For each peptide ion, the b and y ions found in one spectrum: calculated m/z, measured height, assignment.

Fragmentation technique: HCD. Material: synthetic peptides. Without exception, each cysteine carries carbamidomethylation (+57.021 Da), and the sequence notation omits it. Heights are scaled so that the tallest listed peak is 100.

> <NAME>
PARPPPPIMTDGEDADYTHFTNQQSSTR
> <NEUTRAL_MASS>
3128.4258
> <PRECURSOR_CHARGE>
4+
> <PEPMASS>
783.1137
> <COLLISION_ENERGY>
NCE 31
Peak m/z|abundance|Annotation
169.097|1|b2
175.119|6|y1
211.629|1|b4^2
260.156|49|b5^2
276.167|3|y2
308.682|100|b6^2
325.198|13|b3
357.208|76|b7^2
363.199|5|y3
413.750|28|b8^2
422.251|3|b4
436.209|1|y11^3
450.231|7|y4
479.271|1|b9^2
519.304|3|b5
529.794|4|b10^2
578.289|7|y5
587.308|6|b11^2
603.286|6|y10^2
615.819|1|b12^2
616.357|5|b6
653.810|13|y11^2
691.291|1|y18^3
706.348|4|y6
735.342|11|y12^2
737.853|2|b14^2
768.654|2|y20^3
773.372|1|b15^2
792.856|6|y13^2
820.391|5|y7
826.493|36|b8
828.374|13|y14^2
851.389|4|b23^3
871.050|3|y23^3
885.888|15|y15^2
894.075|1|b24^3
912.417|1|b17^2
921.438|15|y8
950.409|3|y16^2
957.534|16|b9
962.941|1|b18^2
978.920|30|y17^2
1011.465|35|y27^3
1031.470|1|b19^2
1036.433|13|y18^2
1058.582|1|b10
1068.507|10|y9
1086.957|18|y19^2
1152.477|22|y20^2
1173.609|1|b11
1205.566|5|y10
1209.019|1|y21^2
1257.546|6|y22^2
1306.613|16|y11
1469.677|1|y12
1584.704|1|y13
1655.741|1|y14
//

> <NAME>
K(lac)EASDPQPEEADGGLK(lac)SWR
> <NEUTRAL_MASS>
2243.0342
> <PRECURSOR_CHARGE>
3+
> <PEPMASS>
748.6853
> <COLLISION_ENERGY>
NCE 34
Peak m/z|abundance|Annotation
175.119|39|y1
330.166|39|b2
361.198|14|y2
401.203|33|b3
448.230|35|y3
488.235|8|b4
603.262|100|b5
648.346|35|y4
685.291|8|b12^2
708.841|32|y12^2
761.430|12|y5
818.452|17|y6
828.373|51|b7
875.473|72|y7
990.500|69|y8
1061.537|58|y9
1190.580|52|y10
1319.623|21|y11
1416.675|54|y12
//

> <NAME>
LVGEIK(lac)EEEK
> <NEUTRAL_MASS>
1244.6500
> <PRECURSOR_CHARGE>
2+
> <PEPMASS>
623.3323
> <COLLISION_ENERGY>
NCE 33
Peak m/z|abundance|Annotation
147.113|6|y1
213.160|17|b2
270.181|4|b3
276.155|4|y2
399.224|3|b4
405.198|6|y3
424.224|3|y6^2
517.256|1|y8^2
534.241|11|y4
566.790|1|y9^2
734.357|24|y5
847.441|21|y6
976.483|6|y7
1033.505|100|y8
1132.573|11|y9
//

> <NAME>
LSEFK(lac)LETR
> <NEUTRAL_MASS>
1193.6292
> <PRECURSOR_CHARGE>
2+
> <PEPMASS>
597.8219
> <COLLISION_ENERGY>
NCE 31
Peak m/z|abundance|Annotation
175.119|24|y1
201.123|47|b2
276.167|63|y2
330.166|18|b3
359.708|10|y5^2
405.209|49|y3
433.243|26|y6^2
477.234|11|b4
497.764|2|y7^2
510.766|1|b8^2
518.293|98|y4
541.280|1|y8^2
677.350|5|b5
718.409|79|y5
790.435|1|b6
865.478|100|y6
994.520|70|y7
1020.525|1|b8
1081.552|84|y8
//

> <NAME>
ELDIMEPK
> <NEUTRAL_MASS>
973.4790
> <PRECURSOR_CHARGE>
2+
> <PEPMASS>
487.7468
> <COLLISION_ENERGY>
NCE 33
Peak m/z|abundance|Annotation
147.113|10|y1
243.134|5|b2
244.166|100|y2
309.170|1|y5^2
358.161|2|b3
373.208|6|y3
423.225|1|y7^2
504.249|39|y4
617.333|15|y5
732.360|30|y6
845.444|3|y7
//